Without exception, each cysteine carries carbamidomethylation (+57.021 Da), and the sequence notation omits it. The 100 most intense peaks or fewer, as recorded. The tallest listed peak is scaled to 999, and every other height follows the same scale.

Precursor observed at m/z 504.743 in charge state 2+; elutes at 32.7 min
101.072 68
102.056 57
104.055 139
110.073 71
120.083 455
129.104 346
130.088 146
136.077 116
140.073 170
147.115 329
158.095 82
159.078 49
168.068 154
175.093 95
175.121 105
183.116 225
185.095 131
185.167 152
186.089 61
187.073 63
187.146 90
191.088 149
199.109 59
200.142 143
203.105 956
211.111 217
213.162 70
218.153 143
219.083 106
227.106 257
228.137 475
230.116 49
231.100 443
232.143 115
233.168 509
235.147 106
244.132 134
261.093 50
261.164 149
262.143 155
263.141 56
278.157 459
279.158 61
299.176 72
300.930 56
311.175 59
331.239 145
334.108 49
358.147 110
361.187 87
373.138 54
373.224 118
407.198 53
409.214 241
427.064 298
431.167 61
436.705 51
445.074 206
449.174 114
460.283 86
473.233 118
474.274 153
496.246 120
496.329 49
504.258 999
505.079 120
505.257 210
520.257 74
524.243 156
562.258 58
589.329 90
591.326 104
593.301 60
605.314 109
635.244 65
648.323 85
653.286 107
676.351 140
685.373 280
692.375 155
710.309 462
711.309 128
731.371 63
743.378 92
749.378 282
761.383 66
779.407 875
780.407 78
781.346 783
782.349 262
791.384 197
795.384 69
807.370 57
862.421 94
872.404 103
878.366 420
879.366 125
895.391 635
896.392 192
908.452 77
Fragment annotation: 102.056 is imm. E; 120.083 is imm. F; 129.104 is y1-H2O; 130.088 is y1-NH3; 147.115 is y1; 200.142 is a2; 211.111 is b2-NH3; 228.137 is b2; 244.132 is y2-H2O; 262.143 is y2; 299.176 is b3; 373.138 is AGED internal; 409.214 is y3; 449.174 is GEDF internal; 524.243 is y4; 653.286 is y5; 710.309 is y6; 711.309 is y6 M+1; 781.346 is y7; 782.349 is y7 M+1; 878.366 is y8-NH3; 879.366 is y8-NH3 M+1; 895.391 is y8; 896.392 is y8 M+1
Peptide: INAGEDFDK
Confidence: secure, 99%
Molecular formula: C43H65N11O17
Bonds covered: 8 of 8
Stretches of unproven order: none
Further peaks fit a co-eluting peptide: M(ox)ADAMIEGR [z=2] - 175.121 is y1; 219.083 is b2; 232.143 is y2; 361.187 is y3; 474.274 is y4; 605.314 is y5; 676.351 is y6; 791.384 is y7; 862.421 is y8

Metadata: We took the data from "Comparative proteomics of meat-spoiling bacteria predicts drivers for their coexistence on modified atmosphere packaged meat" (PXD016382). Experimental condition: material: bacterial cells; medium: meat simulation medium; time: exponential growth phase. Cleaved with trypsin. Note that the data were acquired on Q Exactive HF-X with HCD fragmentation.